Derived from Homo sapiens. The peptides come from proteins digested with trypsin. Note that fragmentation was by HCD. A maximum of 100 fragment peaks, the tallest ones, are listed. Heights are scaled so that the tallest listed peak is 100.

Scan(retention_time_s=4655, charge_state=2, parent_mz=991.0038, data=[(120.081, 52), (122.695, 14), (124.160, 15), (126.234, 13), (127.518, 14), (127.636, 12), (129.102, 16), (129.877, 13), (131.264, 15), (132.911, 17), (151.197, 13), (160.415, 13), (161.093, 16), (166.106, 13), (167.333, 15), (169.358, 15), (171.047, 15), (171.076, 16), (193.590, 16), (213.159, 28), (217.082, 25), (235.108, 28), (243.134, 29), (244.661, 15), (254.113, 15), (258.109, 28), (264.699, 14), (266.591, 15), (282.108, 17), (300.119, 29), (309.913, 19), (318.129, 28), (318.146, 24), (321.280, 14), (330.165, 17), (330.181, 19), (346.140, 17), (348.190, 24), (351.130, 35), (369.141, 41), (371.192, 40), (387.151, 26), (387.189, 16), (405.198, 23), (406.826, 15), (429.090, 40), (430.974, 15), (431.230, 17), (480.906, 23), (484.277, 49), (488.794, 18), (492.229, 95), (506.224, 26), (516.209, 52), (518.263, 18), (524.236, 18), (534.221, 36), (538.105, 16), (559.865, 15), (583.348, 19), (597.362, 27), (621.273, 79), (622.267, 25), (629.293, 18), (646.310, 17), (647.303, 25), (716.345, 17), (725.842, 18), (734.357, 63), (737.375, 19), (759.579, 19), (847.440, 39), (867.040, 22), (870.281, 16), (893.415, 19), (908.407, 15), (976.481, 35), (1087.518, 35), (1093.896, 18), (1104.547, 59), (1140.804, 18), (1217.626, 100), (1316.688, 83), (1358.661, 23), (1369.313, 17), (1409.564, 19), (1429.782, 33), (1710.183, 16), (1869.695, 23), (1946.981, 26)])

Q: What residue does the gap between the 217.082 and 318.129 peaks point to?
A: The separation is 101.047, consistent with threonine (T) at residue mass 101.048.

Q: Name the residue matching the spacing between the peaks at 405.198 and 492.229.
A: Difference 87.031, in line with serine (S) (residue mass 87.032).

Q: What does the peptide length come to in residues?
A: 17 residues long.

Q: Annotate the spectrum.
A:
  405.198 y(3)
  492.229 y(4)
  621.273 y(5)
  734.357 y(6)
  847.440 y(7)
  976.481 y(8)
  1104.547 y(9)
  1217.626 y(10)
  1316.688 y(11)
  1429.782 y(12)
  217.082 b(2)
  318.129 b(3)
  129.102 y(1)-H2O
  387.189 y(3)-H2O
  716.345 y(6)-H2O
  1087.518 y(9)-NH3
  300.119 b(3)-H2O
  387.151 b(4)-H2O
  534.221 b(5)-H2O
  647.303 b(6)-H2O
  330.165 int(LES)
  330.181 int(SFL-H2O)
  348.190 int(SFL)
  371.192 int(LQE)
  484.277 int(LQEI)
  120.081 imm. F

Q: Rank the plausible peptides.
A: Q[+0.9840]STSFLVLQEILESEEK
Assignment confidence: 99%

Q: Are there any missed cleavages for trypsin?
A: Count: 0.

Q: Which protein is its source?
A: PDZ and LIM domain protein 1 (PDLIM1, O00151), residues 212 to 228.

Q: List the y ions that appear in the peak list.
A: y3, y4, y5, y6, y7, y8, y9, y10, y11 and y12.

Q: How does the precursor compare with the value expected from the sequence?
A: Calculated m/z 991.0042 implies an error of -0.4 ppm.